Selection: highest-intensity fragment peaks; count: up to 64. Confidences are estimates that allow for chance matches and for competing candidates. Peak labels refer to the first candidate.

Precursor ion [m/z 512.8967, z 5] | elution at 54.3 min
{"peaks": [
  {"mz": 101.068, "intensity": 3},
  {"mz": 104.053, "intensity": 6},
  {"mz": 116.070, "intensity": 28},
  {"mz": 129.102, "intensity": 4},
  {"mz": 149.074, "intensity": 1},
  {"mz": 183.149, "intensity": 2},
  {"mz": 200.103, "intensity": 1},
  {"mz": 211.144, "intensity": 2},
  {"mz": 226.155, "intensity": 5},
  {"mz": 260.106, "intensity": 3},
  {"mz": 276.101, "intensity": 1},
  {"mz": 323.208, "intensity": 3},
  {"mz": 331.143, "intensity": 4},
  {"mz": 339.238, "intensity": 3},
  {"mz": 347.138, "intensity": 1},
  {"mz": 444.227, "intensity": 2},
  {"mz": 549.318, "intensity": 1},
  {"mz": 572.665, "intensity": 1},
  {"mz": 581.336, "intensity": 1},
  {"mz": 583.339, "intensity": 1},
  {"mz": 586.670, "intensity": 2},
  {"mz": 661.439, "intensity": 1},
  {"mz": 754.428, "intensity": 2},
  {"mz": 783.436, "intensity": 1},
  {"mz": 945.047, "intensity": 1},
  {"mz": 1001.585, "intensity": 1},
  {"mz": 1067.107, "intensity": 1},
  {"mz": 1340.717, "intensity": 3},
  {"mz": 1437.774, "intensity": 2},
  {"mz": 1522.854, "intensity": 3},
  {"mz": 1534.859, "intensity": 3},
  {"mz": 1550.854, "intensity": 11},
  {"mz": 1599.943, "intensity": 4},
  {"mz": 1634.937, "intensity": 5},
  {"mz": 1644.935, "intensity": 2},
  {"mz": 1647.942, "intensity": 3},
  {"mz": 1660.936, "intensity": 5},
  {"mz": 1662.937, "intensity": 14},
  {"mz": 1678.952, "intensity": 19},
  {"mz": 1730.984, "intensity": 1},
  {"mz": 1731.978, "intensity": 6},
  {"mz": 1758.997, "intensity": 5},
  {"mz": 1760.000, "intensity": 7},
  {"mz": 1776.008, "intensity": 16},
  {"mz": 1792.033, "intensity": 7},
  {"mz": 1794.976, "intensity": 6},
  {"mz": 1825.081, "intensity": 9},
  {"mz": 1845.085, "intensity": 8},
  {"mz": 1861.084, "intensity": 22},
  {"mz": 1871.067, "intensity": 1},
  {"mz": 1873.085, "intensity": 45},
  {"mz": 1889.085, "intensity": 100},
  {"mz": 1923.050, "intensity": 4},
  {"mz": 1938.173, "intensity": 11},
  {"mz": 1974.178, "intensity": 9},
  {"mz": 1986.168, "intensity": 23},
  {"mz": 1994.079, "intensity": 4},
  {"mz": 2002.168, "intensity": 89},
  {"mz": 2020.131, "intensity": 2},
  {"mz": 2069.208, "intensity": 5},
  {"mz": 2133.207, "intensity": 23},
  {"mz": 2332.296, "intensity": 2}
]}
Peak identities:
104.05 → Imm-M
116.07 → y1
183.15 → a2
200.10 → QA internal
211.14 → b2
226.16 → PK internal
260.11 → MQ internal
323.21 → PKP internal
331.14 → MQA internal
339.24 → b3
444.23 → LMQA internal
661.44 → b6
754.43 → b20^3
945.05 → b17^2
1001.59 → b18^2
1067.11 → b19^2
1340.72 → y12-NH3
1660.94 → b15-H2O
1678.95 → b15
1776.01 → b16
1825.08 → b17-CH4SO
1861.08 → a17
1871.07 → b17-H2O
1889.09 → b17
1938.17 → b18-CH4SO
1974.18 → a18
2002.17 → b18
2069.21 → b19-CH4SO
2133.21 → b19
2332.30 → b21
Likeliest peptide: LPKPPKPVSKMRM[+15.9949]ATPLLMQALP (50%) / LPKPPKPVSKM[+15.9949]RMATPLLMQALP (45%)
Same sequence; the site is what is uncertain.
Source protein: HLA class II histocompatibility antigen gamma chain (CD74, P04233)

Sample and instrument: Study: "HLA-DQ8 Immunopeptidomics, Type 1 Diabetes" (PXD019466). Sample from Homo sapiens. Conditions of this sample: material: B lymphoblastoid cells (EBV-transformed), HLA-DQ8 immunopurified peptides; extract: anti-HLA-DQ immunoaffinity, acid elution. No protease was added before measurement. Instrument of acquisition: Orbitrap Fusion.